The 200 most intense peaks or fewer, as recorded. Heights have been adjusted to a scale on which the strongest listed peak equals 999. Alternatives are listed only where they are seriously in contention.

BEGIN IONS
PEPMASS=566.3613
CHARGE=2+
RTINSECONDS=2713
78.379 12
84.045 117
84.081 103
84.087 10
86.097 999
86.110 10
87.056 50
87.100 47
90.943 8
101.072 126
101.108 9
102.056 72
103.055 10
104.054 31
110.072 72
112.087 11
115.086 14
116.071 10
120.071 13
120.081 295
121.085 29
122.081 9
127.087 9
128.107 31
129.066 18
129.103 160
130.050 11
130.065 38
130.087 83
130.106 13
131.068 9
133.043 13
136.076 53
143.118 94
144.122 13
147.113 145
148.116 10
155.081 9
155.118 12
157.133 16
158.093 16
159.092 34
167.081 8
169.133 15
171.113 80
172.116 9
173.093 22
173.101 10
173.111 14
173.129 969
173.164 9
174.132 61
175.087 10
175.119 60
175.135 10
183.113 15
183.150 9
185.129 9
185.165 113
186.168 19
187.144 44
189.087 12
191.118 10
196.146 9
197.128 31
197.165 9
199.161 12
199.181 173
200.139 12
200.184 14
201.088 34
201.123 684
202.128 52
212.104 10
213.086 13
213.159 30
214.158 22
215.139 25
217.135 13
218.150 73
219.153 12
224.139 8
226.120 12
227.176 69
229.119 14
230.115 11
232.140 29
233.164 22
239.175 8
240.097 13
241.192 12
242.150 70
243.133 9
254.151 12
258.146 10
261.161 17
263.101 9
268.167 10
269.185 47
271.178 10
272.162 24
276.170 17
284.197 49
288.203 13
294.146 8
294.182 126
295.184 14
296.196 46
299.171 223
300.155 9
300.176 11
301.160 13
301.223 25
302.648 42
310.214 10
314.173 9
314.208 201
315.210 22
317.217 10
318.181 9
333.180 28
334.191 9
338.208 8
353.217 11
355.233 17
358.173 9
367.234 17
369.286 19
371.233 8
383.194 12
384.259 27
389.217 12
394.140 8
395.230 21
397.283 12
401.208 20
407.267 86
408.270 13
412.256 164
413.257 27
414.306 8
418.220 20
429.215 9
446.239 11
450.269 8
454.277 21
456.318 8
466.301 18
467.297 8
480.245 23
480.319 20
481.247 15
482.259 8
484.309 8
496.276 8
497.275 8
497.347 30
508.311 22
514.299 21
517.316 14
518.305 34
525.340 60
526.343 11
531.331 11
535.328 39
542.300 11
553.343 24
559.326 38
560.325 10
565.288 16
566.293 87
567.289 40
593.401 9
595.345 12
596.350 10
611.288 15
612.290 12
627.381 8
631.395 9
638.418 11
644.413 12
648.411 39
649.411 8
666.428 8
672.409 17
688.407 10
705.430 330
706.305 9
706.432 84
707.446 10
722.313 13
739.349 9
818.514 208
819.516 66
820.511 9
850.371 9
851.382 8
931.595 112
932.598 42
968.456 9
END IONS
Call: SLLLGLQIFK (0.99)
Molecular formula: C55H94N12O13
Calculated monoisotopic mass: 1130.7063 Da
Error: +1.5 ppm
Bond coverage: 8 of 9
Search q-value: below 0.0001
Stretches of unproven order: S1-L2
Peak labels: {"86.10": "immonium L/I", "173.13": "a2+", "201.12": "b2+", "705.43": "y6+", "120.08": "immonium F", "299.17": "GLQ internal", "818.51": "y7+", "314.21": "b3+", "199.18": "LL-CO internal", "412.26": "LGLQ internal", "129.10": "y1-H2O+", "147.11": "y1+", "294.18": "y2+", "101.07": "immonium Q", "84.05": "immonium Q-NH3", "931.60": "y8+", "84.08": "immonium K-NH3", "143.12": "LG-CO internal", "407.27": "y3+", "706.43": "y6+ iso1", "130.09": "y1-NH3+", "171.11": "LG internal", "242.15": "LQ internal", "227.18": "LL internal", "819.52": "y7+ iso1", "174.13": "a2+ iso1", "202.13": "b2+ iso1", "284.20": "LLG internal", "87.10": "immonium L/I iso1", "296.20": "b3-H2O+", "932.60": "y8+ iso1", "648.41": "y5+", "535.33": "y4+", "121.09": "immonium F iso1", "413.26": "LGLQ internal iso1", "233.16": "IF-CO internal", "315.21": "b3+ iso1", "466.30": "y8++", "355.23": "LQI internal", "276.17": "y2-H2O+", "261.16": "IF internal", "183.11": "b2-H2O+", "295.18": "y2+ iso1", "200.18": "LL-CO internal iso1", "517.32": "y4-H2O+", "408.27": "y3+ iso1", "144.12": "LG-CO internal iso1", "397.28": "LLLG internal", "389.22": "QIF internal", "300.18": "GLQ internal iso1", "353.22": "y6++", "688.41": "y6-NH3+", "707.45": "b7-H2O+", "148.12": "y1+ iso1", "175.14": "a2+ iso2", "101.11": "immonium K", "172.12": "LG internal iso1", "649.41": "y5+ iso1", "484.31": "b5+", "456.32": "a5+"}
Likely co-fragmented peptide: VLTVAELTQQMFDAK (3+), giving b2+ 213.16, y2+ 218.15, y3+ 333.18, y4+ 480.25, y5+ 611.29, y6+ 739.35, y8+ 968.46

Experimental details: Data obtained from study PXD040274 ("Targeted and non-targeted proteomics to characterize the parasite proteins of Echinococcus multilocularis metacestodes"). The sample material stems from Echinococcus multilocularis. The sample: material: metacestode vesicle tissue; method: nanoLC C18, Q Exactive, data-dependent label-free. The peptides come from proteins digested with trypsin. Frag. method: HCD.